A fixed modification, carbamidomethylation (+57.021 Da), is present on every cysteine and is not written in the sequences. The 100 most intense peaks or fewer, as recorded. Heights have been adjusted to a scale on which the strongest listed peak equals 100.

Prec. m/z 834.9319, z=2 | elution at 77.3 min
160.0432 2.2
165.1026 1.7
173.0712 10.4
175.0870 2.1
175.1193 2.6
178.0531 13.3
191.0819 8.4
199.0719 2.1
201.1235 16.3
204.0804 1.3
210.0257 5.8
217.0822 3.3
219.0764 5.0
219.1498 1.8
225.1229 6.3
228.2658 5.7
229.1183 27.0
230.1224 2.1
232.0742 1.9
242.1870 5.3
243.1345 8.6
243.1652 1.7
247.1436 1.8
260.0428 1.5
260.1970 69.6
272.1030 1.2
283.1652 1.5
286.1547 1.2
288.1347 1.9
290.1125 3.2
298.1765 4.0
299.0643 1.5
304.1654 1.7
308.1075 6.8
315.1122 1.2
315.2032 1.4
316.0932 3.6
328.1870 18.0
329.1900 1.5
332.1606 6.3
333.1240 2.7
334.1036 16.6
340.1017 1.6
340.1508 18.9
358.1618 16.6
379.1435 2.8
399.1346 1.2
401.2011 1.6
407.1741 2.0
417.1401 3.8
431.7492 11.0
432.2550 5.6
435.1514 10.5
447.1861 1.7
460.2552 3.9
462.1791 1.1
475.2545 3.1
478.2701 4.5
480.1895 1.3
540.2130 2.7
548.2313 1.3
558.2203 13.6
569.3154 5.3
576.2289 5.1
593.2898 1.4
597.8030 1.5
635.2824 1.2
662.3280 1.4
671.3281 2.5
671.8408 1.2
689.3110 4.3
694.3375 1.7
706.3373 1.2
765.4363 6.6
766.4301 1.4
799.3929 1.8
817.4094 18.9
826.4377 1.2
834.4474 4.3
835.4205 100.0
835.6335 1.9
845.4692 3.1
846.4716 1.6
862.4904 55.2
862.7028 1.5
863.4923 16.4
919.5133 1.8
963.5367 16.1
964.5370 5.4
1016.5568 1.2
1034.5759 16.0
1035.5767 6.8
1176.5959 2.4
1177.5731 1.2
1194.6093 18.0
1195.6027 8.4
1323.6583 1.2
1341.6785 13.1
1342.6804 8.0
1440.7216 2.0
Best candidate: N[Deamidated]IVFCATPPVHGSLR
Confidence in the match: very strong
Monoisotopic mass: 1667.8454 Da | Error: +2.3 ppm | Explained intensity: 39% | Bond coverage: 9 of 14 | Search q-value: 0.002 | Observed mass: 1667.849 Da | Order not fixed by the main ion series: N1-I2, P9-V10, H11-L14
Annotation: 175.1193 y_1, 201.1235 a_2, 229.1183 b_2, 230.1224 b_2+i, 315.1122 internal-CAT-H2O, 328.1870 b_3, 329.1900 b_3+i, 333.1240 internal-CAT, 379.1435 internal-FCA, 407.1741 internal-VFC, 431.7492 y_8²⁺, 432.2550 y_8²⁺+i, 475.2545 b_4, 480.1895 internal-FCAT, 569.3154 y_5, 597.8030 y_11²⁺, 635.2824 b_5, 662.3280 y_12-H2O²⁺, 765.4363 y_7, 845.4692 y_8-NH3, 846.4716 y_8-NH3+i, 862.4904 y_8, 863.4923 y_8+i, 963.5367 y_9, 964.5370 y_9+i, 1016.5568 y_10-H2O, 1034.5759 y_10, 1035.5767 y_10+i, 1176.5959 y_11-H2O, 1177.5731 y_11-NH3, 1194.6093 y_11, 1195.6027 y_11+i, 1323.6583 y_12-H2O, 1341.6785 y_12, 1342.6804 y_12+i

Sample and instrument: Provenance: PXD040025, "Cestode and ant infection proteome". organism=Temnothorax nylanderi. Enzyme: trypsin. Which instrument and fragmentation? Q Exactive HF and HCD.